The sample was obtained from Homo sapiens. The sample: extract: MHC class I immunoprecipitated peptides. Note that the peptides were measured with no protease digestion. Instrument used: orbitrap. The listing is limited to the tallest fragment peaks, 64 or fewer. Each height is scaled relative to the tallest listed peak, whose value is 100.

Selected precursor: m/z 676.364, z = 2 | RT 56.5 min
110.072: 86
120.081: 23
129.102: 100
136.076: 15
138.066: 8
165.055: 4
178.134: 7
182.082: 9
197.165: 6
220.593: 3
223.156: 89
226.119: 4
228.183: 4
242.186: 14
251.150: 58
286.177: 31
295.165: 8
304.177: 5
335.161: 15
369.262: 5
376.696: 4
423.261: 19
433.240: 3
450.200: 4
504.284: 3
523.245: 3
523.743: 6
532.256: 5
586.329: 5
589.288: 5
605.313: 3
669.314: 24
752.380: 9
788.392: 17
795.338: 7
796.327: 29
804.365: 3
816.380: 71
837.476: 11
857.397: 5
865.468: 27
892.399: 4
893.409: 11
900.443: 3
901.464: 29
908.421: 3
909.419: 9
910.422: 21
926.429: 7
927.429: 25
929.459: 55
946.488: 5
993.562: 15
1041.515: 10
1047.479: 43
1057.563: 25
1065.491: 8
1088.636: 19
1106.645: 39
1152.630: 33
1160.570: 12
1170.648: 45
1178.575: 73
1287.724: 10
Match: RVM(ox)EHFIKLY
Probability: 99%
Molecular formula: C63H98N16O15S; Theoretical neutral mass: 1350.7118 Da; Backbone bonds with an ion: 6 of 9; From protein: Endoplasmic reticulum chaperone BiP (HSPA5, P11021); Location: 261-270; Precursor neutral mass: 1350.713 Da; Residues whose order the peaks leave open: R1-E4
Fragment ions: 110.072 [immonium H] | 120.081 [immonium F] | 136.076 [immonium Y] | 182.082 [y1] | 228.183 [a2] | 242.186 [internal IK] | 295.165 [y2] | 335.161 [b5^2] | 423.261 [y3] | 532.256 [b4] | 605.313 [b5-CH4SO] | 669.314 [b5] | 752.380 [b6-CH4SO] | 788.392 [a6] | 816.380 [b6] | 865.468 [b7-CH4SO] | 929.459 [b7] | 993.562 [b8-CH4SO] | 1057.563 [b8] | 1106.645 [b9-CH4SO] | 1152.630 [b9-H2O] | 1170.648 [b9]